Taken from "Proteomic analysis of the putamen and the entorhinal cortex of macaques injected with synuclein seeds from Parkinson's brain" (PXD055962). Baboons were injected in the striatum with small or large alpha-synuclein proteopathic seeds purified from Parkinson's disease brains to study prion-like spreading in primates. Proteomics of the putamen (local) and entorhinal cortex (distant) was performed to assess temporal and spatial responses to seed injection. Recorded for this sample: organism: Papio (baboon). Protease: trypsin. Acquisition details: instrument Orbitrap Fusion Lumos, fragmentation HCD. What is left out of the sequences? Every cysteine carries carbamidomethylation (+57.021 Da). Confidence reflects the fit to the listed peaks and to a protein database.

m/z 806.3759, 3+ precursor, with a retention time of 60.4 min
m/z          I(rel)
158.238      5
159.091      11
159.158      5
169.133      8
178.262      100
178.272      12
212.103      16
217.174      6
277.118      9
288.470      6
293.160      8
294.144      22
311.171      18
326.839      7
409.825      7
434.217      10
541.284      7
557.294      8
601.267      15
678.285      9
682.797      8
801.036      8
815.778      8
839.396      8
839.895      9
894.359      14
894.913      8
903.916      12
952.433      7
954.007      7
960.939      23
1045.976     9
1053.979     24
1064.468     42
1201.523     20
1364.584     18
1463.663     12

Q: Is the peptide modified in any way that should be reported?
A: No, none to report.

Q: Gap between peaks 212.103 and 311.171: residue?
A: Gap of 99.068 observed, consistent with residue mass 99.068 for valine (V).

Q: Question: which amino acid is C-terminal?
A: Residue: arginine (R).

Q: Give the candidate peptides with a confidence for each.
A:
1) NPVWNETLVYHGITDEDMQR: secure

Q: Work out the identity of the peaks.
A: 159.09 is imm(W), 212.10 is b2+, 293.16 is b3-H2O+, 294.14 is b3-NH3+, 311.17 is b3+, 434.22 is y3+, 601.27 is y10++, 678.29 is y5+, 682.80 is y11++, 839.40 is y14++, 839.90 is y14++ isotope, 894.36 is y7+, 894.91 is y15-H2O++, 903.92 is y15++, 952.43 is y16-NH3++, 960.94 is y16++, 1053.98 is y17++, 1064.47 is y9+, 1201.52 is y10+, 1364.58 is y11+, 1463.66 is y12+

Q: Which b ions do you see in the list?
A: b2 and b3.

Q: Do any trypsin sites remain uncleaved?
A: No site was missed.

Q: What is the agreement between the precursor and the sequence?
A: Calculated m/z: 806.3779; error: -2.4 ppm.